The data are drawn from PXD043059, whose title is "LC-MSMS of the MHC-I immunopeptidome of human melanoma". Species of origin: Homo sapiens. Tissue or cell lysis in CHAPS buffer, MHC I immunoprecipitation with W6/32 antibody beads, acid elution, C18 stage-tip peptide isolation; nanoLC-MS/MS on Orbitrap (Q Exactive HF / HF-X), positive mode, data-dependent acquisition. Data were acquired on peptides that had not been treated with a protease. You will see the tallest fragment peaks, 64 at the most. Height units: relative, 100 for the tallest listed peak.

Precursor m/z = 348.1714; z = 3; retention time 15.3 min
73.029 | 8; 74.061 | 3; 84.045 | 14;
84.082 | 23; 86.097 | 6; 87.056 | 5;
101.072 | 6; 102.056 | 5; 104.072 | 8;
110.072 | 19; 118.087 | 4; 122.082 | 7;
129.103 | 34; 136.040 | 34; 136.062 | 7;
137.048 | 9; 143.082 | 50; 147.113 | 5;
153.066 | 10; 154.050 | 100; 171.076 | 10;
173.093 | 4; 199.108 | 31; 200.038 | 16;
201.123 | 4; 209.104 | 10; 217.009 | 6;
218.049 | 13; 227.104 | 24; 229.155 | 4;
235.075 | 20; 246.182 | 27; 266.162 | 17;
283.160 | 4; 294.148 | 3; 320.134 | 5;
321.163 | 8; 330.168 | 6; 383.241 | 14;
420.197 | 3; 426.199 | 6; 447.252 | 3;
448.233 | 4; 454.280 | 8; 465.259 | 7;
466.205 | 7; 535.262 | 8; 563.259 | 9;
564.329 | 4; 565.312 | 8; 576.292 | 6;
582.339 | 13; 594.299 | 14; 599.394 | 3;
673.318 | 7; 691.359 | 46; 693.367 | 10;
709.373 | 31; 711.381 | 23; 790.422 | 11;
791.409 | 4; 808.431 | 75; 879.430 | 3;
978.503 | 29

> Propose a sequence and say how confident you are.
SM[Oxidation]PEQAHKV
ID confidence: very strong

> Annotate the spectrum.
84.045 -> imm. E-H2O, 84.082 -> imm. K-NH3, 101.072 -> imm. Q, 102.056 -> imm. E, 110.072 -> imm. H, 118.087 -> y1+, 171.076 -> b2-CH4SO+, 229.155 -> y2-NH3+, 235.075 -> b2+, 246.182 -> y2+, 283.160 -> y5-NH3++, 383.241 -> y3+, 426.199 -> internal PEQA, 454.280 -> y4+, 465.259 -> internal QAHK, 466.205 -> internal EQAH, 563.259 -> internal PEQAH, 565.312 -> y5-NH3+, 582.339 -> y5+, 691.359 -> internal PEQAHK, 693.367 -> y6-H2O+, 711.381 -> y6+, 790.422 -> y7-H2O+, 791.409 -> y7-NH3+, 808.431 -> y7+

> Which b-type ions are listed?
b2.